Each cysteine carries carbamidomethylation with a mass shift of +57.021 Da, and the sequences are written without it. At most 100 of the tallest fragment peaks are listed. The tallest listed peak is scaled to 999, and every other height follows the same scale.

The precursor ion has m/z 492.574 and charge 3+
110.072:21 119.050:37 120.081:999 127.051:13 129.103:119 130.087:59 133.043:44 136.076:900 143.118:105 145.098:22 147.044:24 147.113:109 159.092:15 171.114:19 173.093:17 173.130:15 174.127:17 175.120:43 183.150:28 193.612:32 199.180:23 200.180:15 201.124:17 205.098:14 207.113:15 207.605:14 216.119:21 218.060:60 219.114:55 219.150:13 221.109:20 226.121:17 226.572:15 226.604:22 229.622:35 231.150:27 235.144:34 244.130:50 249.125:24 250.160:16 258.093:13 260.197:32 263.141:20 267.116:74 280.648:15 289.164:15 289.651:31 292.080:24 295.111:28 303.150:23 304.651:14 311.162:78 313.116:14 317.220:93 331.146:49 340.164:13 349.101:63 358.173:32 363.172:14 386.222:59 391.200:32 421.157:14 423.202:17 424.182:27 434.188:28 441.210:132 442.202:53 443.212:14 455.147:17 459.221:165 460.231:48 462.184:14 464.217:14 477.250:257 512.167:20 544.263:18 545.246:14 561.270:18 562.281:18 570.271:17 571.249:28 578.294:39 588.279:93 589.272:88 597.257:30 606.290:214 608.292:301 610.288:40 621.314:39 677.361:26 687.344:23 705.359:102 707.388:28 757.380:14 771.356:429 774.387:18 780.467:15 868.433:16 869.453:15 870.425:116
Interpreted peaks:
imm(F) 120.081
imm(Y) 136.076
y6 771.356
y5 608.292
y4 477.250
b5 606.290
b4 459.221
b4-H2O 441.210
y1-H2O 129.103
y7 870.425
y1 147.113
int. GL-CO 143.118
b6 705.359
y3 317.220
b5-H2O 588.279
int. YM-CO 267.116
int. MCG 349.101
int. CG 218.060
y1-NH3 130.087
b2 244.130
int. CGL 331.146
imm(C(cam)) 133.043
a5 578.294
int. VY-CO 235.144
b3 358.173
y2 260.197
b9-H2O^2 571.249
int. YM 295.111
a6 677.361
int. MC 292.080
int. TF 249.125
b6-H2O 687.344
int. YMCG 512.167
b4-H2O^2 221.109
int. VY 263.141
int. GL 171.114
int. YMC 455.147
b2-H2O 226.121
y5^2 304.651
int. MCGL 462.184
b3-H2O 340.164
Best match: KDNTFVYMCGLK
ID confidence: firm, 99%
Calculated monoisotopic mass: 1474.6949 Da
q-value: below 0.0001
Observed mass: 1474.700 Da
Residues the ladder does not order: K1-D2

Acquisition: Taxon: Arabidopsis thaliana. Sample conditions: strain: Col-0; genotype: wild type; treatment: 15N metabolic labelling. Protease for the digest: trypsin. Which instrument and fragmentation? Orbitrap Exploris 240 and HCD.